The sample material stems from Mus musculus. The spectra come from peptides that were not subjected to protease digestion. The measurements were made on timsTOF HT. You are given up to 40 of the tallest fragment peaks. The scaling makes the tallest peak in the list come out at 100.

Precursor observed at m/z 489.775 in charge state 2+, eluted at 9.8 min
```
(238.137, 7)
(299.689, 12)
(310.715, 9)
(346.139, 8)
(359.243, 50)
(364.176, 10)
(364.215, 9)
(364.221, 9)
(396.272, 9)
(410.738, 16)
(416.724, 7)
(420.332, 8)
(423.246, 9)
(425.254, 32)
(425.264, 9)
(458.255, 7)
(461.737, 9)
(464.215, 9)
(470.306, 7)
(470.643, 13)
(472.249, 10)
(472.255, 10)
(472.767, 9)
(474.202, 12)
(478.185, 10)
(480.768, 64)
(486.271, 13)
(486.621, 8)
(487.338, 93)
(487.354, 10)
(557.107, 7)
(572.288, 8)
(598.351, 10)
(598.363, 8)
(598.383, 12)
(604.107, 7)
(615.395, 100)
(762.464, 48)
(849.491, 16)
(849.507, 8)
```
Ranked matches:
* ESFQKALR, probability 99%
PTMs: none
Cleavages seen: 5 of 7
Protein's organism: Mus musculus
Precursor neutral mass: 977.535 Da
Stretches of unproven order: A6-R8
Fragment assignments:
y3+: 359.24
y4+: 487.34
y5+: 615.40
y6+: 762.46
y7+: 849.49
y7++: 425.25
y4-NH3+: 470.31
y5-NH3+: 598.36
y5-NH3++: 299.69
b3-H2O+: 346.14
b4-H2O+: 474.20
prec-H2O++: 480.77